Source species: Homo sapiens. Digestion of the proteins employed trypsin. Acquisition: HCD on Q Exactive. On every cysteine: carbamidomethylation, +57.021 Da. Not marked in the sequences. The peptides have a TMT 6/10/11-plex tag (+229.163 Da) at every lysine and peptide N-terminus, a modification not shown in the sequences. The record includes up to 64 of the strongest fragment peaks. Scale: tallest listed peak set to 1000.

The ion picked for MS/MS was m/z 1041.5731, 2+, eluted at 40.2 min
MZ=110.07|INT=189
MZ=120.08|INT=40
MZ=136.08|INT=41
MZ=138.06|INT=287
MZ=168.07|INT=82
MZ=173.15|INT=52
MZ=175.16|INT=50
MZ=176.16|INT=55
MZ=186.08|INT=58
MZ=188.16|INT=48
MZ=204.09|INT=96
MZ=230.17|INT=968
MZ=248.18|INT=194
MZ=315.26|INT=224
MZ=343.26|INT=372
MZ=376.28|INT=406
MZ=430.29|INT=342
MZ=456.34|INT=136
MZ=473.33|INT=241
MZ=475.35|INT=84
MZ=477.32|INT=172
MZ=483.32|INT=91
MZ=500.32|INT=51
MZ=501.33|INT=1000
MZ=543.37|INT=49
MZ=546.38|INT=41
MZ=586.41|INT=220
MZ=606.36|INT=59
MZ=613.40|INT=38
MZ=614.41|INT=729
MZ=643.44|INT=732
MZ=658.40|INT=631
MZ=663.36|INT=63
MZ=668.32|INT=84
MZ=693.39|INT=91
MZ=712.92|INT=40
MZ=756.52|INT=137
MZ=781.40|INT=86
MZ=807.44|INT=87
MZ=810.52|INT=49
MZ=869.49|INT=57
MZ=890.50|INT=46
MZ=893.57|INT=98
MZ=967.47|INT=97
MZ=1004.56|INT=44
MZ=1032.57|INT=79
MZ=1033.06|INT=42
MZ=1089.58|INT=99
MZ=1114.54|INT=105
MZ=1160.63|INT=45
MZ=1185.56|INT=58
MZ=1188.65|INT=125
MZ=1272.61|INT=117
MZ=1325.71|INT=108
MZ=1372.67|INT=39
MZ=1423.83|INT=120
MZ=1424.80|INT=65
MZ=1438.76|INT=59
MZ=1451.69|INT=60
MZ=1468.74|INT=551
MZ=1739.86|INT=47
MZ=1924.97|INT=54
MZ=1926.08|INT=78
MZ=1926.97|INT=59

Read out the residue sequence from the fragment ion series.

The neutral mass calculated from the precursor m/z 1041.5731 and charge 2+ is 2081.132 Da.

y series, reading in from the C-terminus, initial value water plus a proton (19.018):
y1 376.28: +357.26 = K(+229.16)
y2 477.32: +101.04 = T
y3 606.36: +129.04 = E
y4 693.39: +87.03 = S
y5 807.44: +114.05 = N
y6 967.47: +160.03 = C(+57.02)
y7 1114.54: +147.07 = F
y8 1185.56: +71.02 = A
y9 1272.61: +87.05 = S
y11 1468.74: +196.13 = possibly P + V (order not shown)
Remaining mass between the last y ion and MH+: 613.40 = an unresolved gap

b ions in order from the N-terminus, measured from a proton (1.007):
b1 343.26: +342.25 = L/I with the terminal +229.16
b2 430.29: +87.03 = S
b3 501.33: +71.04 = A
b4 614.41: +113.08 = L/I
b6 810.52: +196.11 = possibly P + V (order not shown)

Putting the steps together: LSAL(196.11 Da)SAFCNSETK. This is not a full sequence. Mass does not tell L from I, so L stands for either.

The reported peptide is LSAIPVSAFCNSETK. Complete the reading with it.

- PV: calculated 196.121, observed 196.11
The peptide's calculated mass is 2081.123 Da.

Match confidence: 0.99
Fragment annotation: {"501.33": "b3", "230.17": "whole tag", "614.41": "b4", "1468.74": "y11", "376.28": "y1", "343.26": "b1", "430.29": "b2", "473.33": "a3", "315.26": "a1", "586.41": "a4", "477.32": "y2", "1272.61": "y9", "1114.54": "y7", "967.47": "y6", "693.39": "y4", "483.32": "b3-18", "807.44": "y5", "1032.57": "prec-18^2+", "1451.69": "y11-17", "606.36": "y3", "1185.56": "y8", "810.52": "b6", "1739.86": "y14", "1033.06": "prec-17^2+", "120.08": "imm. F"}